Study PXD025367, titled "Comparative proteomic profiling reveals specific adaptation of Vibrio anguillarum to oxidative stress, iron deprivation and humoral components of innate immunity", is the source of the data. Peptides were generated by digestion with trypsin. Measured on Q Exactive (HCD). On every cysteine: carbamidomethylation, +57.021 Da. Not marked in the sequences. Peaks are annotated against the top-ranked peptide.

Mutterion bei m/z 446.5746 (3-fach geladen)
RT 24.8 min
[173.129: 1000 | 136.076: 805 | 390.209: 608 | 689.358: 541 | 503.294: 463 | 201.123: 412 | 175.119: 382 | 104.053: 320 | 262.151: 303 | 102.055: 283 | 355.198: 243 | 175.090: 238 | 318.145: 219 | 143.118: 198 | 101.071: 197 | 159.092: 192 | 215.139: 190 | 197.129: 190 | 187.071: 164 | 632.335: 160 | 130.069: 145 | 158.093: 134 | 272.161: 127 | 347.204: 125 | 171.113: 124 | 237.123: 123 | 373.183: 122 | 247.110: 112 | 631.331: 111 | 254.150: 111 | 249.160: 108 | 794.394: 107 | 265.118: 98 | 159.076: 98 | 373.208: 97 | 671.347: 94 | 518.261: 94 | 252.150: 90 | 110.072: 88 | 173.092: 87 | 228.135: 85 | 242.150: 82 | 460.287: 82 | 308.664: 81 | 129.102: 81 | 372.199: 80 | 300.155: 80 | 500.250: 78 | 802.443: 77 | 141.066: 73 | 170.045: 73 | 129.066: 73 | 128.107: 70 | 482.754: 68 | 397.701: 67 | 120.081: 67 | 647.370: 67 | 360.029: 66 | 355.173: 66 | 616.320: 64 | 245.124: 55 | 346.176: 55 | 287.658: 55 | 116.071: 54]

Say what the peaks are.
- imm(Q), 101.071
- imm(E), 102.055
- imm(Y), 136.076
- internal VA-CO, 143.118
- y1-NH3, 158.093
- internal GE-CO, 159.076
- internal VA, 171.113
- internal AT, 173.092
- a2, 173.129
- y1, 175.119
- internal GE, 187.071
- b2, 201.123
- internal TY-CO, 237.123
- internal IQ, 242.150
- y2-NH3, 245.124
- internal TY-H2O, 247.110
- y4++, 252.150
- b3-H2O, 254.150
- y2, 262.151
- internal TY, 265.118
- b3, 272.161
- internal LGE, 300.155
- b4-H2O, 355.198
- y3-H2O, 372.199
- y3-NH3, 373.183
- b4, 373.208
- y3, 390.209
- y4, 503.294
- b5-H2O, 518.261
- y5, 632.335
- y6-H2O, 671.347
- y6, 689.358
- y7, 802.443

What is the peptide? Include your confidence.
{"TVATYLGEIQSR": 0.99}